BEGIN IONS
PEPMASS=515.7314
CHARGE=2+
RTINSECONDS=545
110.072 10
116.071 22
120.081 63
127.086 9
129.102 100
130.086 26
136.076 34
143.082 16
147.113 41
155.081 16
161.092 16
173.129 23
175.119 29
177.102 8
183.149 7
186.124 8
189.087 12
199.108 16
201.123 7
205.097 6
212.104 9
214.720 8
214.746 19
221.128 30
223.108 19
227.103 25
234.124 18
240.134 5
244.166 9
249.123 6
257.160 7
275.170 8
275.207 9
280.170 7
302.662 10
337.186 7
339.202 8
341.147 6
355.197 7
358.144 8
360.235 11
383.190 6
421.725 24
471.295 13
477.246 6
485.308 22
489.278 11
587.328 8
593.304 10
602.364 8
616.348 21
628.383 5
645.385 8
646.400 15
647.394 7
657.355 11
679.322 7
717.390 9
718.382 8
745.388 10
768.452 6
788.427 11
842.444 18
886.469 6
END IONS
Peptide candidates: {"FGM(ox)MAAQMK": "fairly confident", "FGMM(ox)AAQMK": "doubtful"}
Mods: oxidation on M3 | Elemental formula: C43H71N11O12S3 | Precursor mass error: +3.6 ppm | Bonds covered: 4 of 8 | Stretches of unproven order: F1-G2, M4-A5, A6-M8
Ions assigned, taking the likeliest candidate:
  129.102 y1-H2O+
  120.081 imm. F
  147.113 y1+
  130.086 y1-NH3+
  177.102 a2+
  679.322 y6+
  205.097 b2+
  477.246 y4+
Another precursor seems to contribute: KSVGDLGPADLEGKR (3+, m/z 514.62): y1+ 175.119, y3+ 360.235, y4+ 489.278, y5+ 602.364, b7+ 657.355, y6+ 717.390, y7+ 788.427

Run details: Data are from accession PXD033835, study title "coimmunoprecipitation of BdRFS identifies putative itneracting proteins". The biological source of the sample is Brachypodium distachyon. The study looks for proteins that interact with the Brachypodium distachyon Regulator of Stress and Flowering protein (BdRFS) in healthy leaf tissue. An N-terminally His-SUMO-tagged BdRFS, truncated by its first 45 residues to make it soluble, was used as bait for co-immunoprecipitation, and the eluted proteins were identified by LC-MS/MS. Experimental condition: material: leaf; health: healthy; extract: co-immunoprecipitation eluate, in-gel trypsin digest. The proteins were cleaved with trypsin. Recorded with HCD fragmentation (instrument: Q Exactive HF).